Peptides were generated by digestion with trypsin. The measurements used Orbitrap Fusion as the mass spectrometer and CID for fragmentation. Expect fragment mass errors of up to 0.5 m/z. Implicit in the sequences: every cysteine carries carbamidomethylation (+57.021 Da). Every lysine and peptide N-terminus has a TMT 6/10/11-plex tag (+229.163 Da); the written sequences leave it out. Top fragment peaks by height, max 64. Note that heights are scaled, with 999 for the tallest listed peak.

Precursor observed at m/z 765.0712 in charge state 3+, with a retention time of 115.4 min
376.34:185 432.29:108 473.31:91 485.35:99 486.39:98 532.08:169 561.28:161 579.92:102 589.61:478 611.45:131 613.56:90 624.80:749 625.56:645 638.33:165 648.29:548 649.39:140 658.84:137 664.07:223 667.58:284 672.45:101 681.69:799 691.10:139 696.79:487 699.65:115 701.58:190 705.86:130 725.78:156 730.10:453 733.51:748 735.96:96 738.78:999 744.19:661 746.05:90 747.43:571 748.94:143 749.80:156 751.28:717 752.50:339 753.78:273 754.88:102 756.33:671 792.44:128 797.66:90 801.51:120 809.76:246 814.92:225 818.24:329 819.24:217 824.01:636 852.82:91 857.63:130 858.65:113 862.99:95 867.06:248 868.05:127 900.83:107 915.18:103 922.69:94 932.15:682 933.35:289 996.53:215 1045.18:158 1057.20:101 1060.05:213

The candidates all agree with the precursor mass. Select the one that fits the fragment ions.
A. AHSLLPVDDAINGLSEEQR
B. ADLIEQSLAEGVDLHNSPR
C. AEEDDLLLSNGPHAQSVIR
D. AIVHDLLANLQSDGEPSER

The answer is A.

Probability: 99%
Fragment ions:
m/z 561.28: y4
m/z 648.29: y5
m/z 818.24: y7
m/z 932.15: y8
m/z 638.33: b4
m/z 751.28: b5
m/z 376.34: b5^2+
m/z 589.61: b9^2+
m/z 624.80: b10^2+
m/z 681.69: b11^2+
m/z 738.78: b12^2+
m/z 867.06: b15^2+
m/z 1060.05: b18^2+
m/z 649.39: y5 M+1
m/z 819.24: y7 M+1
m/z 933.35: y8 M+1